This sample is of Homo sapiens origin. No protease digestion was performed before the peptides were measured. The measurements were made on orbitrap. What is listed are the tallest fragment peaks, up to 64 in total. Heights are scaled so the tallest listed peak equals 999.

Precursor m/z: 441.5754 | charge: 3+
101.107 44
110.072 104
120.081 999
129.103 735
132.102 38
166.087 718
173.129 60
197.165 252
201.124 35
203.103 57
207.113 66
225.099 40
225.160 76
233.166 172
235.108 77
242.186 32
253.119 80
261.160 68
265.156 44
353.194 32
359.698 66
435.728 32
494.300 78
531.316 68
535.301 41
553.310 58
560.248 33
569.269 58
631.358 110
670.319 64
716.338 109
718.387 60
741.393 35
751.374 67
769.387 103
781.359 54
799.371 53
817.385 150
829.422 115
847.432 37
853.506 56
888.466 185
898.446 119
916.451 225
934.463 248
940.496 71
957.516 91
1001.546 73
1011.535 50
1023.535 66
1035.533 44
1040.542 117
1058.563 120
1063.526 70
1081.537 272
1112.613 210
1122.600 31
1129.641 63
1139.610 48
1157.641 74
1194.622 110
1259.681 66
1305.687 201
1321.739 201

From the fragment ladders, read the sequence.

Neutral precursor mass: 1321.704 Da, from m/z 441.5754 at charge 3+.

Start at 19.018 (water plus a proton) and follow the y series from the C-terminus:
y1 166.087: +147.069 = F
y2 265.156: +99.069 = V
y4 494.300: +229.144 = possibly K + T
y5 631.358: +137.058 = H
y6 718.387: +87.029 = S
y7 847.432: +129.045 = E
y8 934.463: +87.031 = S
y9 1081.537: +147.074 = F
y10 1194.622: +113.085 = L/I
From the final y ion to the whole peptide (MH+): 128.09 = K

For the b series, read from the N-terminus and start from a proton (1.007):
b2 242.186: +241.179 = possibly K + L/I
b 829.422: +587.236 = an unassigned stretch
b 957.516: +128.094 = K
b 1058.563: +101.047 = T
b 1157.641: +99.078 = V
The gap from the last b ion to the whole peptide (MH+, less water) is 147.06, which corresponds to F

For the matched peptide, KIFSESHKTVF, the calculated mass is 1321.703 Da. The steps do not tell L from I, so the letters chosen there are not shown by the ladders.

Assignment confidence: very strong, 99%
Fragment matches: 101.11 (a1), 110.07 (Imm-H), 120.08 (Imm-F), 166.09 (y1), 173.13 (internal-TV-CO), 201.12 (internal-TV), 207.11 (internal-FS-CO), 225.10 (internal-SH), 225.16 (b2-NH3), 233.17 (internal-IF-CO), 235.11 (internal-FS), 242.19 (b2), 261.16 (internal-IF), 265.16 (y2), 353.19 (internal-SHK), 359.70 (y6++), 494.30 (y4), 631.36 (y5), 718.39 (y6), 829.42 (b7), 847.43 (y7), 916.45 (y8-H2O), 934.46 (y8), 940.50 (b8-NH3), 957.52 (b8), 1040.54 (b9-H2O), 1058.56 (b9), 1063.53 (y9-H2O), 1081.54 (y9), 1129.64 (a10), 1139.61 (b10-H2O), 1157.64 (b10), 1194.62 (y10)